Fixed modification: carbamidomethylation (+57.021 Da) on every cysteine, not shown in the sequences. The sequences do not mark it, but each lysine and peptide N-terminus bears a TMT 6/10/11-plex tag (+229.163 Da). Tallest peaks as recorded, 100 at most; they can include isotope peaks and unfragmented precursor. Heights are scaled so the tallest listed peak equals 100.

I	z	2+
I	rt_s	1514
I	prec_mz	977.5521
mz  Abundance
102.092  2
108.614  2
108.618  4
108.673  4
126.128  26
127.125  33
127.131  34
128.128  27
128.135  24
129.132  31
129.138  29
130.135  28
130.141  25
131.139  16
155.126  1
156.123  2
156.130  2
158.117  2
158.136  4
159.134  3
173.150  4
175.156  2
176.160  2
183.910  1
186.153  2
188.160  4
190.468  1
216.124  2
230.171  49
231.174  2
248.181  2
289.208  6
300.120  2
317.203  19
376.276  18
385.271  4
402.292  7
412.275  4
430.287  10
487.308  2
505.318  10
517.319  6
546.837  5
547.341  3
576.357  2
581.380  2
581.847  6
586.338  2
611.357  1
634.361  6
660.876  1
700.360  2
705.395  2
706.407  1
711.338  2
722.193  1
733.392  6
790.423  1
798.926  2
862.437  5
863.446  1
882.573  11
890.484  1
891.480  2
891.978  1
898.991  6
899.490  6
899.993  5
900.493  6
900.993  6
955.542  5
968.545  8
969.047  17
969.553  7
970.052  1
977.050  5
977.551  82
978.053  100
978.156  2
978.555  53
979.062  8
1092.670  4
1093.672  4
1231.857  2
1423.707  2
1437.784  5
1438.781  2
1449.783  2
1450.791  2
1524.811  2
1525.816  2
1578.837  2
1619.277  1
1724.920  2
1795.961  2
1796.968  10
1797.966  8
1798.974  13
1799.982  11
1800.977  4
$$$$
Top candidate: SLSSEETKEEK
Conf.: 0.99
Runners-up: none in contention
Intensity explained: 80%
Bonds covered: 8 of 10
Source protein: Steroid receptor RNA activator 1 (Sra1, Q80VJ2)
Neutral mass: 1953.090 Da
Order taken from the database: S4-E5, T7-K8
Marked peaks:
| m/z | ion |
|---|---|
| 978.05 | prec^2+ M+1 |
| 977.55 | prec^2+ |
| 978.56 | prec^2+ M+2 |
| 230.17 | whole tag |
| 127.13 | reporter |
| 127.13 | reporter |
| 129.13 | reporter |
| 129.14 | reporter |
| 130.14 | reporter |
| 128.13 | reporter |
| 126.13 | reporter |
| 130.14 | reporter |
| 128.14 | reporter |
| 317.20 | b1 |
| 376.28 | y1 |
| 969.05 | prec-NH3^2+ |
| 131.14 | reporter |
| 430.29 | b2 |
| 505.32 | y2 |
| 979.06 | prec^2+ M+3 |
| 968.55 | prec-H2O^2+ |
| 402.29 | a2 |
| 969.55 | prec-NH3^2+ M+1 |
| 289.21 | a1 |
| 517.32 | b3 |
| 634.36 | y3 |
| 733.39 | b5 |
| 546.84 | y5^2+ |
| 1437.78 | y8 |
| 862.44 | b6 |
| 1092.67 | y5 |
| 412.28 | b2-H2O |
| 1093.67 | y5 M+1 |
| 547.34 | y5^2+ M+1 |
| 231.17 | whole tag M+1 |
| 487.31 | y2-H2O |
| 1438.78 | y8 M+1 |
| 586.34 | b4-H2O |
| 1524.81 | y9 |
| 1578.84 | b10 |
| 1450.79 | b9 M+1 |
| 705.40 | a5 |
| 1525.82 | y9 M+1 |
| 1449.78 | b9 |
| 611.36 | y6^2+ |
| 863.45 | b6 M+1 |
| 660.88 | b8^2+ |
| 970.05 | prec-NH3^2+ M+2 |

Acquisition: Organism: Mus musculus. Recorded for this sample: strain: C57BL/6 background; material: tibialis anterior muscle; health: mixed: healthy and Duchenne muscular dystrophy models; time: 16 weeks of age; multiplexed genotypes: wild type, mdx, mdx52 (3 mice each); fraction: IEF fraction 54. The sample was digested using trypsin. The instrument was Q Exactive, and the fragmentation method was HCD.